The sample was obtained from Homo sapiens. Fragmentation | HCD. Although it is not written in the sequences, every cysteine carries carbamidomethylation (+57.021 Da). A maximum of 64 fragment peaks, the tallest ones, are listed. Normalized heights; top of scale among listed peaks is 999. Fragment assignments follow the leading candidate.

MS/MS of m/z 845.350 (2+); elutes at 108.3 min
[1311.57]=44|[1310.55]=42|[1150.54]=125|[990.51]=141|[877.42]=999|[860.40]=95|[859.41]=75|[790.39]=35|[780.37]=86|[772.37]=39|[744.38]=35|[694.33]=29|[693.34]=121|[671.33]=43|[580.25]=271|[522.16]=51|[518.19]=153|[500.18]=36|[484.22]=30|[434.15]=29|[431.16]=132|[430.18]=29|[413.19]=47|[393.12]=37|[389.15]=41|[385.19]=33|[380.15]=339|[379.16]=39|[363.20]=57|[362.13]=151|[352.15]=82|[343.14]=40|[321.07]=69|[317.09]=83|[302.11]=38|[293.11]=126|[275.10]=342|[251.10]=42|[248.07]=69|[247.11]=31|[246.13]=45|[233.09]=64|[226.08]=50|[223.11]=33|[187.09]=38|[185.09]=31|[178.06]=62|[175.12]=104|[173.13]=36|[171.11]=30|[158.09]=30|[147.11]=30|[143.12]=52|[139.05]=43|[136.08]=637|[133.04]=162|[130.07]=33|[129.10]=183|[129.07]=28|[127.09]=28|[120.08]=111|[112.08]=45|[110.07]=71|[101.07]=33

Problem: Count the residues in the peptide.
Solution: Its length is 14 residues.

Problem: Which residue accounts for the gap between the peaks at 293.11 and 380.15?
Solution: Here the gap is 87.04, a match for serine (S) with its residue mass of 87.03.

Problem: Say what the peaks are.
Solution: 877.42 y(8) | 136.08 imm Y | 275.10 b(2)-H2O | 380.15 b(3) | 580.25 y(5) | 133.04 imm C(cam) | 362.13 b(3)-H2O | 990.51 y(9) | 293.11 b(2) | 1150.54 y(10) | 693.34 y(6) | 860.40 y(8)-NH3 | 780.37 y(7) | 352.15 a(3) | 859.41 y(8)-H2O | 321.07 int. CC | 248.07 int. SC | 233.09 int. YS-H2O | 363.20 y(3) | 143.12 int. LG-CO | 522.16 b(4)-H2O | 671.33 int. PSLGCR | 251.10 int. YS | 223.11 int. YS-CO | 185.09 int. PS | 171.11 int. LG | 434.15 int. CCL

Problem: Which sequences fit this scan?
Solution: (+42.01)-SYSCCLPSLGCRTS
Reliability: 0.99